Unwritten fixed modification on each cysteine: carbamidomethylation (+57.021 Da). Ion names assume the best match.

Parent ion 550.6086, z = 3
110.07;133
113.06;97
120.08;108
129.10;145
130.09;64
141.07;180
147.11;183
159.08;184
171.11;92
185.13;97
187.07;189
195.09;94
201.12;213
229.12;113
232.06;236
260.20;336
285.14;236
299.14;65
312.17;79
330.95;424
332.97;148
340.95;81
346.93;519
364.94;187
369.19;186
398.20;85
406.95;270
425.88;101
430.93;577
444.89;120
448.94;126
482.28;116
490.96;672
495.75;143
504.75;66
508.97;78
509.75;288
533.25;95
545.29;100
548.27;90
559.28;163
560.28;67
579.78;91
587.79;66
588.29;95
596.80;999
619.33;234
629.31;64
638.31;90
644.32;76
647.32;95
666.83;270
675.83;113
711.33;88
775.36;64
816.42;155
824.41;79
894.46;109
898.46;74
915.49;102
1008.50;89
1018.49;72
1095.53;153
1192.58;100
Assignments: 312.17 = y(3) | 369.19 = y(4) | 482.28 = y(5) | 619.33 = y(6) | 894.46 = y(8) | 1008.50 = y(9) | 504.75 = y(9) 2+ | 1095.53 = y(10) | 548.27 = y(10) 2+ | 1192.58 = y(11) | 596.80 = y(11) 2+ | 647.32 = y(12) 2+ | 675.83 = y(13) 2+ | 187.07 = b(2) | 587.79 = y(11)-H2O 2+ | 588.29 = y(11)-NH3 2+ | 638.31 = y(12)-H2O 2+ | 666.83 = y(13)-H2O 2+ | 159.08 = a(2) | 299.14 = internal PSN | 711.33 = internal PSNFQH | 110.07 = imm(H) | 120.08 = imm(F)
Sequence: ADIGTPSNFQHIGHVG
Conf.: 99%
Alternative assignments: none found
Mods: none
Theoretical neutral mass: 1648.7958 Da
Source protein: Actin nucleation-promoting factor WASL (WASL, O00401)
Residues: 201-216
Taxon: Homo sapiens

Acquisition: Species sampled: Homo sapiens. Fragmented by HCD.